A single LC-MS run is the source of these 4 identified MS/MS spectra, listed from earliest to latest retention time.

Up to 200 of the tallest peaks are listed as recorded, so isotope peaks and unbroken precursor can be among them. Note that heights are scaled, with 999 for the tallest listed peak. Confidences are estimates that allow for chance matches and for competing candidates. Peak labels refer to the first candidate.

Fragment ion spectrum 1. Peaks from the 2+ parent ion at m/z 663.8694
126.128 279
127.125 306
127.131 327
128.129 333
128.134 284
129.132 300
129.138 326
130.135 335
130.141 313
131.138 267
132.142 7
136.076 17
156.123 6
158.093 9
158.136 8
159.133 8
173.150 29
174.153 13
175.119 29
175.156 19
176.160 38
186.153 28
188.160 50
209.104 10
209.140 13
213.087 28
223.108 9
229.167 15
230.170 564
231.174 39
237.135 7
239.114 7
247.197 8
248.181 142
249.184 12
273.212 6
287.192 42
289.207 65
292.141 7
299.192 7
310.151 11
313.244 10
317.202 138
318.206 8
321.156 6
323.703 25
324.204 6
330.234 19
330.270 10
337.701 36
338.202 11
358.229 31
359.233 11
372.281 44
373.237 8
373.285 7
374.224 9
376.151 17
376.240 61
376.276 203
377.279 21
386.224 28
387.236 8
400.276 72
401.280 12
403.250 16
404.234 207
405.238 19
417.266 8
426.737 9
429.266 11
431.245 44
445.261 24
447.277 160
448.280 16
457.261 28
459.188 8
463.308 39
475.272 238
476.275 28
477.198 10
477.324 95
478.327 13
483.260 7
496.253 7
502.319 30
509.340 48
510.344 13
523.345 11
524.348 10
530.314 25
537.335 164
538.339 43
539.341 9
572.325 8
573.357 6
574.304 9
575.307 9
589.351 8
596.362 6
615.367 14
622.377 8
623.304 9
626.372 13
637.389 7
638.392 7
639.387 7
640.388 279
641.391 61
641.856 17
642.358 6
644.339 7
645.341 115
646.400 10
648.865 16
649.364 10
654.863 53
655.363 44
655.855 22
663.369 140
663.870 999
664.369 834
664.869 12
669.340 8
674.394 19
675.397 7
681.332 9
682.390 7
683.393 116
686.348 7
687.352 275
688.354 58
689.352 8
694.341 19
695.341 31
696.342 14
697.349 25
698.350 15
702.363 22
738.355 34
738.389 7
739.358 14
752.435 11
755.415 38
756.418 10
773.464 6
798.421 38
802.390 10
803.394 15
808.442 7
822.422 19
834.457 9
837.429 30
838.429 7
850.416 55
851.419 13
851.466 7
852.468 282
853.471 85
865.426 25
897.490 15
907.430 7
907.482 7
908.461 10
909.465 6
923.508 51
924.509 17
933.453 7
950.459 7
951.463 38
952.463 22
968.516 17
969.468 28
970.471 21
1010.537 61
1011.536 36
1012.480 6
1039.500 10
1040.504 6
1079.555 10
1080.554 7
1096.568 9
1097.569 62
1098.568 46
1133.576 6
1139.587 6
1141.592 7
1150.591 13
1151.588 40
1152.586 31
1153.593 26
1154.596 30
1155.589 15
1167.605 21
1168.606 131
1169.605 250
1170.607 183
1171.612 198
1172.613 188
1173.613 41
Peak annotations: 376.276 -> y1 +K(+229.16); 477.324 -> y2 +T; 640.388 -> y3 +Y; 755.415 -> y4 +D; 852.468 -> y5 +P; 426.737 -> y5 2+; 923.508 -> y6 +A; 1010.537 -> y7 +S; 317.202 -> b1 +(+229.16)-S; 404.234 -> b2 +S; 475.272 -> b3 +A; 572.325 -> b4 +P; 687.352 -> b5 +D; 850.416 -> b6 +Y; 951.463 -> b7 +T; 622.377 -> y3-H2O; 738.389 -> y4-NH3; 834.457 -> y5-H2O; 386.224 -> b2-H2O; 457.261 -> b3-H2O; 669.340 -> b5-H2O; 933.453 -> b7-H2O; 289.207 -> a1; 376.240 -> a2; 447.277 -> a3; 822.422 -> a6; 654.863 -> parent-H2O 2+; 663.870 -> parent 2+; 213.087 -> internal PD; 376.151 -> internal PDY; 477.198 -> internal PDYT; 136.076 -> imm Y; 230.170 -> intact tag; 126.128 -> reporter; 127.125 -> reporter; 127.131 -> reporter; 128.129 -> reporter; 128.134 -> reporter; 129.132 -> reporter; 129.138 -> reporter; 130.135 -> reporter; 130.141 -> reporter; 131.138 -> reporter; 132.142 -> reporter isotope; 231.174 -> intact tag isotope; 318.206 -> b1 isotope; 377.279 -> y1 isotope; 405.238 -> b2 isotope; 448.280 -> a3 isotope; 476.275 -> b3 isotope; 478.327 -> y2 isotope; 641.391 -> y3 isotope; 655.363 -> parent-H2O 2+ isotope; 664.369 -> parent 2+ isotope; 664.869 -> parent 2+ 2nd isotope; 688.354 -> b5 isotope; 689.352 -> b5 2nd isotope; 756.418 -> y4 isotope; 851.419 -> b6 isotope; 853.471 -> y5 isotope; 924.509 -> y6 isotope; 952.463 -> b7 isotope; 1011.536 -> y7 isotope
Rank 1: (+229.16)-SSAPDYTK(+229.16) (0.99)
Precursor mass error: +0.7 ppm
Protein: RH07106p (Dmel\CG3061, Q9VFP0)

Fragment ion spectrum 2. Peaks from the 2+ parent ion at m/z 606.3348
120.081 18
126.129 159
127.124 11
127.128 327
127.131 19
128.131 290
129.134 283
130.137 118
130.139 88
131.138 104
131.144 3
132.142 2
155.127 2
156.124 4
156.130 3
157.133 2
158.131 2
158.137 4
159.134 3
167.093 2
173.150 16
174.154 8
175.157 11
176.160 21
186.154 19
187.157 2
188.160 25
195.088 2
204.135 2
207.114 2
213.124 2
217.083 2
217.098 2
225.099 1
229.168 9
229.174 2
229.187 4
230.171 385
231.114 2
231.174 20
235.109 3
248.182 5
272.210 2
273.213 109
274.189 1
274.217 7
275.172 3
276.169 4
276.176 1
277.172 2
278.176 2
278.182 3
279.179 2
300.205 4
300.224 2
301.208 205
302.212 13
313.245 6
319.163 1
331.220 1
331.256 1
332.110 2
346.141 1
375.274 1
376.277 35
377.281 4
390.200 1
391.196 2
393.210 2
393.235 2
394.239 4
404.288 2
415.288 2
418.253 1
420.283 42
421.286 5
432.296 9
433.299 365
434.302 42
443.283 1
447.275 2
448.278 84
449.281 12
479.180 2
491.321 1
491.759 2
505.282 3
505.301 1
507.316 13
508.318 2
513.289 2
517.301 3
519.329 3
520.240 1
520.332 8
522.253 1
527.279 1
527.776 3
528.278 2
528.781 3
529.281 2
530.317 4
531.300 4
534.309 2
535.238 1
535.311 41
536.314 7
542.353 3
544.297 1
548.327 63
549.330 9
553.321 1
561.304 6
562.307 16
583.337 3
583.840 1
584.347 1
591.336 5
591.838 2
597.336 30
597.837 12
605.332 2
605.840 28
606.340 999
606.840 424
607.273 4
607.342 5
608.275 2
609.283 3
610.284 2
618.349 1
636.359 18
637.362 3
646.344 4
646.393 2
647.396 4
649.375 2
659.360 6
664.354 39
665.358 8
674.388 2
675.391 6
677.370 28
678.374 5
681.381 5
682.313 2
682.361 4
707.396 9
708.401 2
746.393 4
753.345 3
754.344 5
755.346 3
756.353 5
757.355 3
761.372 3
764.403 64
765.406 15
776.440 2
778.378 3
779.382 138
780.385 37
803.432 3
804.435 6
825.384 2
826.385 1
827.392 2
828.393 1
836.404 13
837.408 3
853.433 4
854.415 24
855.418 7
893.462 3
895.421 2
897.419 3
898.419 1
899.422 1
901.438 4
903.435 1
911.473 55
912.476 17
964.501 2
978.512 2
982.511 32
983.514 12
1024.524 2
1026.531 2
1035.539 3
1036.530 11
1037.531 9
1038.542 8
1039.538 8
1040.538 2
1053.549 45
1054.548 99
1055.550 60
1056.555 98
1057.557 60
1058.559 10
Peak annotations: 376.277 -> y1 +K(+229.16); 433.299 -> y2 +G; 548.327 -> y3 +D; 677.370 -> y4 +E; 764.403 -> y5 +S; 911.473 -> y6 +F; 301.208 -> b1 +(+229.16)-A; 448.278 -> b2 +F; 535.311 -> b3 +S; 664.354 -> b4 +E; 779.382 -> b5 +D; 836.404 -> b6 +G; 415.288 -> y2-H2O; 530.317 -> y3-H2O; 531.300 -> y3-NH3; 659.360 -> y4-H2O; 746.393 -> y5-H2O; 893.462 -> y6-H2O; 517.301 -> b3-H2O; 646.344 -> b4-H2O; 761.372 -> b5-H2O; 273.213 -> a1; 420.283 -> a2; 507.316 -> a3; 636.359 -> a4; 597.336 -> parent-H2O 2+; 606.340 -> parent 2+; 207.114 -> internal FS-CO; 217.083 -> internal SE; 217.098 -> internal FS-H2O; 235.109 -> internal FS; 332.110 -> internal SED; 479.180 -> internal FSED; 120.081 -> imm F; 230.171 -> intact tag; 126.129 -> reporter; 127.124 -> reporter; 127.128 -> reporter; 127.131 -> reporter; 128.131 -> reporter; 129.134 -> reporter; 130.137 -> reporter; 130.139 -> reporter; 131.138 -> reporter; 131.144 -> reporter; 132.142 -> reporter isotope; 231.174 -> intact tag isotope; 274.217 -> a1 isotope; 302.212 -> b1 isotope; 377.281 -> y1 isotope; 421.286 -> a2 isotope; 434.302 -> y2 isotope; 449.281 -> b2 isotope; 508.318 -> a3 isotope; 536.314 -> b3 isotope; 549.330 -> y3 isotope; 597.837 -> parent-H2O 2+ isotope; 606.840 -> parent 2+ isotope; 607.342 -> parent 2+ 2nd isotope; 637.362 -> a4 isotope; 665.358 -> b4 isotope; 678.374 -> y4 isotope; 765.406 -> y5 isotope; 780.385 -> b5 isotope; 837.408 -> b6 isotope; 912.476 -> y6 isotope
Rank 1: (+229.16)-AFSEDGK(+229.16) (0.99)
Precursor mass error: -4.0 ppm

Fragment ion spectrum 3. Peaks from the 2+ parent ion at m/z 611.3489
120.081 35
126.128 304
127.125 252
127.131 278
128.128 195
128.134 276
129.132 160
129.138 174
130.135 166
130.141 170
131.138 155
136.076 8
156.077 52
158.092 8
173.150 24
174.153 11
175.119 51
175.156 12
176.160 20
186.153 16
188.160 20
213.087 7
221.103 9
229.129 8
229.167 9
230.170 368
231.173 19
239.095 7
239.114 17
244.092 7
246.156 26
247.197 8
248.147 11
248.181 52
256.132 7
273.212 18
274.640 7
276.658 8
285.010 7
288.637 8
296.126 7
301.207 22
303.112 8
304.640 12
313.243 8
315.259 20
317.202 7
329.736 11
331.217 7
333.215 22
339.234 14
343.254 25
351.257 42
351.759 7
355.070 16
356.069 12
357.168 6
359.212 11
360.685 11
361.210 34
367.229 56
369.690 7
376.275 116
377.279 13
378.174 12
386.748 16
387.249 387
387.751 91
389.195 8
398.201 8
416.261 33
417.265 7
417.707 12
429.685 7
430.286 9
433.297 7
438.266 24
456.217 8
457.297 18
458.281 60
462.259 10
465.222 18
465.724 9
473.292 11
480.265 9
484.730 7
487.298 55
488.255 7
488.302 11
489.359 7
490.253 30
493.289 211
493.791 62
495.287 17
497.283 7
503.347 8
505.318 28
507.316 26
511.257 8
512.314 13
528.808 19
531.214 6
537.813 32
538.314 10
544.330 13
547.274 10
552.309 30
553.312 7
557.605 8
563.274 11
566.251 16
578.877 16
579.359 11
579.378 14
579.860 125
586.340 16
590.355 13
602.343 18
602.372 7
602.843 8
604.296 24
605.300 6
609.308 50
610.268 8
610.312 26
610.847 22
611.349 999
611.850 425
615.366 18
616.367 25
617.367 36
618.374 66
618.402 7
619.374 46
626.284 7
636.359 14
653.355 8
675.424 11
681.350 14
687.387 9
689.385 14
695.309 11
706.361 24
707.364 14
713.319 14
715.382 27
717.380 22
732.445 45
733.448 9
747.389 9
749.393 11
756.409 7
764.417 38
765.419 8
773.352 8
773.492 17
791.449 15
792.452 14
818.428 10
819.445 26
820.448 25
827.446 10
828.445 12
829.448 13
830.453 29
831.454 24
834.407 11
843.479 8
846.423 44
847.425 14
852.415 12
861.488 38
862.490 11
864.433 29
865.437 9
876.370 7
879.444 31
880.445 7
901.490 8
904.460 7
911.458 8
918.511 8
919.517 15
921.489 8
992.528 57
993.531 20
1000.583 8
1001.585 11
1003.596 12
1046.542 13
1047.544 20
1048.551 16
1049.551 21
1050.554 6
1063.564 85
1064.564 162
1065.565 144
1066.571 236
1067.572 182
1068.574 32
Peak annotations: 376.275 -> y1 +K(+229.16); 505.318 -> y2 +E; 618.402 -> y3 +L; 675.424 -> y4 +G; 732.445 -> y5 +G; 861.488 -> y6 +E; 361.210 -> b1 +(+229.16)-M; 490.253 -> b2 +E; 547.274 -> b3 +G; 604.296 -> b4 +G; 717.380 -> b5 +L; 846.423 -> b6 +E; 843.479 -> y6-H2O; 333.215 -> a1; 462.259 -> a2; 689.385 -> a5; 818.428 -> a6; 602.343 -> parent-H2O 2+; 611.349 -> parent 2+; 230.170 -> intact tag; 126.128 -> reporter; 127.125 -> reporter; 127.131 -> reporter; 128.128 -> reporter; 128.134 -> reporter; 129.132 -> reporter; 129.138 -> reporter; 130.135 -> reporter; 130.141 -> reporter; 131.138 -> reporter; 231.173 -> intact tag isotope; 377.279 -> y1 isotope; 602.843 -> parent-H2O 2+ isotope; 605.300 -> b4 isotope; 611.850 -> parent 2+ isotope; 733.448 -> y5 isotope; 847.425 -> b6 isotope; 862.490 -> y6 isotope
Rank 1: (+229.16)-MEGGLEK(+229.16) (0.90)
Precursor mass error: -0.7 ppm

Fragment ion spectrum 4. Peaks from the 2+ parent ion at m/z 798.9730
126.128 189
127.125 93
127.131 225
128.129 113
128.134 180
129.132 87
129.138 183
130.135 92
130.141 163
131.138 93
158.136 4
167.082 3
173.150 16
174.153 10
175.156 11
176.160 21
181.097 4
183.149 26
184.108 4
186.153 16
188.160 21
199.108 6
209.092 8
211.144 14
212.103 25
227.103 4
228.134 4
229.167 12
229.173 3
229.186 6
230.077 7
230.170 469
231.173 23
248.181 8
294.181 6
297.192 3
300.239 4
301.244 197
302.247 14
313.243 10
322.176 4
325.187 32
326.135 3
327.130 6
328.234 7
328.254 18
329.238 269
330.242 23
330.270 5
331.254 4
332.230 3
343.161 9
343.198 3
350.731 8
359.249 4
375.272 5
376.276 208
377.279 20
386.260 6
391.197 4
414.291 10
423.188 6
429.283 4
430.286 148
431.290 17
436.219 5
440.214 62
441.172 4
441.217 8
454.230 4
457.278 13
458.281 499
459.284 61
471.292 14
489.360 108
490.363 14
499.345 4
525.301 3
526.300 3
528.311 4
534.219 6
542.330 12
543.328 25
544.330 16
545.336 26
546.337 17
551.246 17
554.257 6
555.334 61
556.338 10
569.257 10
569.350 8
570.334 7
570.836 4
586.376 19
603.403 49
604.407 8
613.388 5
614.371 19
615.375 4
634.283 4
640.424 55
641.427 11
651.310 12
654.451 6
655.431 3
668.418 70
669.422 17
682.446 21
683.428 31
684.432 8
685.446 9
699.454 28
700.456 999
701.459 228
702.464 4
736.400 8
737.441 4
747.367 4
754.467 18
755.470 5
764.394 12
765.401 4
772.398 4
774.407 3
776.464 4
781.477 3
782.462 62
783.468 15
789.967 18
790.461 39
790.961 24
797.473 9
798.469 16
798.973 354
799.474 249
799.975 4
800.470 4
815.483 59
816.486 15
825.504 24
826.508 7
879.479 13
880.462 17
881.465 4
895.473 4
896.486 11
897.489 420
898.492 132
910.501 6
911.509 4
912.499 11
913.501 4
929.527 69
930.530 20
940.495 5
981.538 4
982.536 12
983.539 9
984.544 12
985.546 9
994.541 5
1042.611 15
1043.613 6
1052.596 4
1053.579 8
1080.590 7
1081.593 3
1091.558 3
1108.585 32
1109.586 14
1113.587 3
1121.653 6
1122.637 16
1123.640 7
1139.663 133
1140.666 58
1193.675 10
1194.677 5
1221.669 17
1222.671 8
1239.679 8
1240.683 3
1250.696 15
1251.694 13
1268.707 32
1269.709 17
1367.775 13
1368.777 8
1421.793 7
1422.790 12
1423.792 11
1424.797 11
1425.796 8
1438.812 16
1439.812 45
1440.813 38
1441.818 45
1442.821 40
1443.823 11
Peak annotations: 376.276 -> y1 +K(+229.16); 489.360 -> y2 +L; 603.403 -> y3 +N; 700.456 -> y4 +P; 815.483 -> y5 +D; 929.527 -> y6 +N; 1042.611 -> y7 +I; 1139.663 -> y8 +P; 570.334 -> y8 2+; 1268.707 -> y9 +E; 329.238 -> b1 +(+229.16)-V; 458.281 -> b2 +E; 555.334 -> b3 +P; 668.418 -> b4 +I; 782.462 -> b5 +N; 897.489 -> b6 +D; 994.541 -> b7 +P; 1108.585 -> b8 +N; 1221.669 -> b9 +L; 359.249 -> y1-NH3; 586.376 -> y3-NH3; 682.446 -> y4-H2O; 683.428 -> y4-NH3; 912.499 -> y6-NH3; 1121.653 -> y8-H2O; 1122.637 -> y8-NH3; 1250.696 -> y9-H2O; 879.479 -> b6-H2O; 880.462 -> b6-NH3; 1091.558 -> b8-NH3; 301.244 -> a1; 430.286 -> a2; 640.424 -> a4; 754.467 -> a5; 1080.590 -> a8; 1193.675 -> a9; 789.967 -> parent-H2O 2+; 790.461 -> parent-NH3 2+; 798.973 -> parent 2+; 183.149 -> internal PI-CO; 184.108 -> internal PN-CO; 199.108 -> internal EP-CO; 209.092 -> internal EP-H2O; 211.144 -> internal PI; 212.103 -> internal PN; 227.103 -> internal EP; 228.134 -> internal IN; 230.077 -> internal ND; 325.187 -> internal PIN; 327.130 -> internal NDP; 343.161 -> internal IND; 440.214 -> internal PIND; 441.172 -> internal NDPN; 454.230 -> internal EPIN; 651.310 -> internal PINDPN; 230.170 -> intact tag; 126.128 -> reporter; 127.125 -> reporter; 127.131 -> reporter; 128.129 -> reporter; 128.134 -> reporter; 129.132 -> reporter; 129.138 -> reporter; 130.135 -> reporter; 130.141 -> reporter; 131.138 -> reporter; 231.173 -> intact tag isotope; 302.247 -> a1 isotope; 330.242 -> b1 isotope; 377.279 -> y1 isotope; 431.290 -> a2 isotope; 441.217 -> internal PIND isotope; 459.284 -> b2 isotope; 490.363 -> y2 isotope; 556.338 -> b3 isotope; 570.836 -> y8 2+ isotope; 604.407 -> y3 isotope; 641.427 -> a4 isotope; 669.422 -> b4 isotope; 684.432 -> y4-NH3 isotope; 701.459 -> y4 isotope; 702.464 -> y4 2nd isotope; 755.470 -> a5 isotope; 783.468 -> b5 isotope; 790.961 -> parent-NH3 2+ isotope; 799.474 -> parent 2+ isotope; 799.975 -> parent 2+ 2nd isotope; 800.470 -> parent 2+ 3rd isotope; 816.486 -> y5 isotope; 881.465 -> b6-NH3 isotope; 898.492 -> b6 isotope; 913.501 -> y6-NH3 isotope; 930.530 -> y6 isotope; 1043.613 -> y7 isotope; 1081.593 -> a8 isotope; 1109.586 -> b8 isotope; 1123.640 -> y8-NH3 isotope; 1140.666 -> y8 isotope; 1194.677 -> a9 isotope; 1222.671 -> b9 isotope; 1251.694 -> y9-H2O isotope; 1269.709 -> y9 isotope
Rank 1: (+229.16)-VEPINDPNLK(+229.16) (0.99)
Precursor mass error: +1.6 ppm
Protein: Titin (sls, Q9I7U4)

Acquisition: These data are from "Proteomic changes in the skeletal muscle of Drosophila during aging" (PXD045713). The sample material stems from Drosophila melanogaster. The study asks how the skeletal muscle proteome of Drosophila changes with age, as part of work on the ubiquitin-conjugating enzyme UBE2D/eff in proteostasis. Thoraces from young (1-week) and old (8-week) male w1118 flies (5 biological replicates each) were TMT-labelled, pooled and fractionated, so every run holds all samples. Sample details: run type: fraction series; strain: w1118; material: thorax (skeletal muscle), male; mixed conditions: age 1 week and 8 weeks; fraction: 12. The peptides come from proteins digested with trypsin. Instrument used: Orbitrap Fusion. Fragmentation used: HCD.